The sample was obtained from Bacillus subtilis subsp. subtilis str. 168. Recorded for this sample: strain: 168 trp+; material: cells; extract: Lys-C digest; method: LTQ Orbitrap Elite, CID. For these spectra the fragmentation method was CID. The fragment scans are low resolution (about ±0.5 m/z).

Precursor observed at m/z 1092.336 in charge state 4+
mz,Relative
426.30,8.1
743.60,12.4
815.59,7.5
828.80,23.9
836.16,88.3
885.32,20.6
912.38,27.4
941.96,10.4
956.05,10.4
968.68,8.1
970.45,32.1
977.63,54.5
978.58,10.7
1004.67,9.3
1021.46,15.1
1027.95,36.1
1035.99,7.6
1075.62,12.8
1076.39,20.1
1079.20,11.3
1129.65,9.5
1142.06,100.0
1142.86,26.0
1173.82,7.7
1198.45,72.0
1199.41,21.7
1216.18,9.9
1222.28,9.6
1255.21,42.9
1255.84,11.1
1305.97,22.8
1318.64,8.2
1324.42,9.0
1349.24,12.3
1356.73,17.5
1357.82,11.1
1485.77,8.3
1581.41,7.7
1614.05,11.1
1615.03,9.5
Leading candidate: (+43.01)-ISVTYEGLVHDVEQGSTILLDDGLIGLEVLDVDAAKREIK (prob. 0.35)
Peaks accounted for: b4-H2O = 426.30; b13²⁺ or y13²⁺ = 743.60; y7 = 815.59; y15²⁺ = 828.80; b15²⁺ = 836.16; y16²⁺ = 885.32; y17²⁺ = 941.96; y18²⁺ = 970.45; a9 or b18-H2O²⁺ = 977.63; y28³⁺ = 1004.67; y19²⁺ = 1027.95; y21²⁺ = 1142.06; y22²⁺ = 1198.45; y23²⁺ = 1255.21; y25²⁺ = 1349.24; b12 or y12 = 1356.73; b13 or y13 = 1485.77; b14 = 1614.05; b14+i = 1615.03